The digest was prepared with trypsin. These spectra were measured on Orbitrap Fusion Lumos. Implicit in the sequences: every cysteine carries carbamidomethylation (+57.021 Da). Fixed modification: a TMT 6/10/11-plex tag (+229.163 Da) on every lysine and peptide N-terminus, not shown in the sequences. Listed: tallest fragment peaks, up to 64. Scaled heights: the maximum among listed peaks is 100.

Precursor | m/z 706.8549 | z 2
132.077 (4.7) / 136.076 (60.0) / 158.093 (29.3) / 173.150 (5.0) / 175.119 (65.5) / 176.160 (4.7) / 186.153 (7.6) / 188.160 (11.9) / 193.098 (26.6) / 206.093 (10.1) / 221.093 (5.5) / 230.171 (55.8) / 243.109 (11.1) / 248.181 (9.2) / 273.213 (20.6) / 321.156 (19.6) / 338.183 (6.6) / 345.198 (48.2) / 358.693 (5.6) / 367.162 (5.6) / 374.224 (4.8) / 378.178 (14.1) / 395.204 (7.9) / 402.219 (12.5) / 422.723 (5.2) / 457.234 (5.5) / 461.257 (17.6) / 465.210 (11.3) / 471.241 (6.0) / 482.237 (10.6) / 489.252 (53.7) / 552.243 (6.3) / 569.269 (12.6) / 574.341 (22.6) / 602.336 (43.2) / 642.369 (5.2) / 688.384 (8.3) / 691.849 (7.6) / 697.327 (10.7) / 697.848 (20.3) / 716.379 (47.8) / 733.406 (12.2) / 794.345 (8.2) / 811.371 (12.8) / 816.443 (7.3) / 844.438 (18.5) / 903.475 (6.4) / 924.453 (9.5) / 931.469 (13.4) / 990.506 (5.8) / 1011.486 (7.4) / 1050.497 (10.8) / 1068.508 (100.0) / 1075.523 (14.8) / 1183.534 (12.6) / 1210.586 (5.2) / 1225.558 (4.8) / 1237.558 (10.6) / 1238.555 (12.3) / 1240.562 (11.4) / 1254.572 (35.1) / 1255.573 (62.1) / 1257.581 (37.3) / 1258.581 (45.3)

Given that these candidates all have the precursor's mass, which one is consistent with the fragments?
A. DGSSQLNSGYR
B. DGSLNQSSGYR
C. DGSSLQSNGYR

Answer: B
b and y ions matched: 12 for A, 18 for B and 10 for C.

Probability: 99%
Fragment annotation: 136.076: imm. Y, 158.093: y1-NH3, 175.119: y1, 193.098: internal-GY-CO, 221.093: internal-GY, 230.171: tag ion, 243.109: internal-NQ, 321.156: y2-NH3, 338.183: y2, 345.198: b1, 374.224: a2, 378.178: y3-NH3, 395.204: y3, 402.219: b2, 461.257: a3, 465.210: y4-NH3, 471.241: b3-H2O, 482.237: y4, 489.252: b3, 552.243: y5-NH3, 569.269: y5, 574.341: a4, 602.336: b4, 688.384: a5, 697.327: y6, 697.848: parent-H2O^2+, 716.379: b5, 794.345: y7-NH3, 811.371: y7, 816.443: a6, 844.438: b6, 903.475: a7, 924.453: y8, 931.469: b7, 1011.486: y9, 1050.497: y10-H2O, 1068.508: y10, 1075.523: b9